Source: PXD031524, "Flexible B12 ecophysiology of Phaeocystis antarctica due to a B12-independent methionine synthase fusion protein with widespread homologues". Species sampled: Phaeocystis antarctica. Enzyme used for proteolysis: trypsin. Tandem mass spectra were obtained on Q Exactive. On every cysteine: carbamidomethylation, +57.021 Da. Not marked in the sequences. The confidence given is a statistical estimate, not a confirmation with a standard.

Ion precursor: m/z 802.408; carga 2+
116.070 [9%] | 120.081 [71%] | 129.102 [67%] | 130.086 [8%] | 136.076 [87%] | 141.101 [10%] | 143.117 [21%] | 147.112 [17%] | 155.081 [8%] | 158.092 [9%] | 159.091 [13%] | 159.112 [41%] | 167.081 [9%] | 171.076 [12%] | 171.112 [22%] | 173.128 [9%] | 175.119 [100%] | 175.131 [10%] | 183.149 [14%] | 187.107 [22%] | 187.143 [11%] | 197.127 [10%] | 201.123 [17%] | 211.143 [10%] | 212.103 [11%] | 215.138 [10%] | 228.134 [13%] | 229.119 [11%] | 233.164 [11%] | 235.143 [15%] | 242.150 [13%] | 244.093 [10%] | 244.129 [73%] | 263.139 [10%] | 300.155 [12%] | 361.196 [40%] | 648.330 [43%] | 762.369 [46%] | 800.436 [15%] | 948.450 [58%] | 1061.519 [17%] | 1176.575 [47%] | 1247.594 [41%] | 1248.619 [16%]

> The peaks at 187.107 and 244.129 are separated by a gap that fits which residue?
Subtraction gives 57.022, which matches the residue mass of glycine (G) (57.021).

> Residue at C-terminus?
That is arginine (R).

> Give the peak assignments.
175.119 = y1+ +R, 648.330 = y6+, 762.369 = y7+ +N, 948.450 = y8+ +W, 1176.575 = y10+ +DL, 1247.594 = y11+ +A, 187.107 = b2+ +SV, 244.129 = b3+ +G, 158.092 = y1-NH3+, 159.112 = a2+, 143.117 = int. GL-CO, 171.112 = int. GL, 173.128 = int. VT-CO, 201.123 = int. VT, 229.119 = int. DL, 242.150 = int. GLA, 300.155 = int. LAD, 159.091 = imm W

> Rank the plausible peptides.
SVGLADLWNGVTTDR
Match probability: 99%
Next best: none found